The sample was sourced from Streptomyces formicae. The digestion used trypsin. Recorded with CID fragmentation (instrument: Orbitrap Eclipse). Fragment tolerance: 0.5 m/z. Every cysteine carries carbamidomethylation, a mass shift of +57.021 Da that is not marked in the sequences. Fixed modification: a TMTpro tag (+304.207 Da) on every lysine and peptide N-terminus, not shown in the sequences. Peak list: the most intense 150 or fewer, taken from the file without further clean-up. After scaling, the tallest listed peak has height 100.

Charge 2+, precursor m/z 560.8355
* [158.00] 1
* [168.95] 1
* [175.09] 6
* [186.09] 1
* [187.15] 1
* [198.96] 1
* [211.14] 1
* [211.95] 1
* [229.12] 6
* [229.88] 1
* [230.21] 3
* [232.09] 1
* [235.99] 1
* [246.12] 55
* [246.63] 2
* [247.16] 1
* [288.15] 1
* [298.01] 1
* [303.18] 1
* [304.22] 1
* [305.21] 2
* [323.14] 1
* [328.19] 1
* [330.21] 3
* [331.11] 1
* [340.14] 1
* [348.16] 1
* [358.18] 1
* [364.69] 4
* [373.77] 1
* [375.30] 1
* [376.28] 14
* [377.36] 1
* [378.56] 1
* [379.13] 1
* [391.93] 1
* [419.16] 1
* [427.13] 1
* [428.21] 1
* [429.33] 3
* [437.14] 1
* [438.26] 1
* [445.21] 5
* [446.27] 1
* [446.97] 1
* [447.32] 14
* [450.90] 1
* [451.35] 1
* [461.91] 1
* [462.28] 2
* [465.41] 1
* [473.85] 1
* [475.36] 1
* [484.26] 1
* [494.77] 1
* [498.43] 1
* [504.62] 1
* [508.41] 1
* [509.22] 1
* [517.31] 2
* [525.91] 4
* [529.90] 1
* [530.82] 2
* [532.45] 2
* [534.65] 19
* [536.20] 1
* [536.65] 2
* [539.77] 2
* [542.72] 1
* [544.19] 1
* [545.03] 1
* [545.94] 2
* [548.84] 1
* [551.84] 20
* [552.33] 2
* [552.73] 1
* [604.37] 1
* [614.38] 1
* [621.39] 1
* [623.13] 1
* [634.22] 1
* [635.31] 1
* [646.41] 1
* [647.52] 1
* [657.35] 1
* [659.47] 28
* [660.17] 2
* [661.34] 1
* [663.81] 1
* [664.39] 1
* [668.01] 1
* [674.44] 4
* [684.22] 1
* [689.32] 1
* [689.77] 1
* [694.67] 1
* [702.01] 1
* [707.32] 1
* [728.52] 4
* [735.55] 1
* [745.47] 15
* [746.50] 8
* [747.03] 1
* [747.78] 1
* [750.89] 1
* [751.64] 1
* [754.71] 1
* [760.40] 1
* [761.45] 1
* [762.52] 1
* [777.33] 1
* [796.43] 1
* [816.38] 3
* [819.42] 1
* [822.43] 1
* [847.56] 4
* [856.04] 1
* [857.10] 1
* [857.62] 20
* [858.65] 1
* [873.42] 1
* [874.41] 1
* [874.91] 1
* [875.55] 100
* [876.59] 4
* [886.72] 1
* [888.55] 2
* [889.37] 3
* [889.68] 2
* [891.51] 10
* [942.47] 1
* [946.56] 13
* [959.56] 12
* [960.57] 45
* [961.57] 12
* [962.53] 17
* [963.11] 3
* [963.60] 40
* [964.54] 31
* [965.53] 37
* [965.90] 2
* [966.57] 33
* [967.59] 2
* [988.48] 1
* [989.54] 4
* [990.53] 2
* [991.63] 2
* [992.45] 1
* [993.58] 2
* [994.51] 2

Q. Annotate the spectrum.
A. 175.09 = y1+; 246.12 = y2+; 462.28 = y4+; 674.44 = y6+; 745.47 = y7+; 376.28 = b1+; 447.32 = b2+; 659.47 = b4+; 746.50 = b5+; 875.55 = b6+; 946.56 = b7+; 229.12 = y2-NH3+; 445.21 = y4-NH3+; 429.33 = b2-H2O+; 728.52 = b5-H2O+; 857.62 = b6-H2O+; 532.45 = a3+; 847.56 = a6+; 551.84 = p-H2O++; 377.36 = b1+ M+1; 446.27 = y4-NH3+ M+1; 858.65 = b6-H2O+ M+1; 876.59 = b6+ M+1

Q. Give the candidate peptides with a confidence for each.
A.
1) AALVSEAR 99%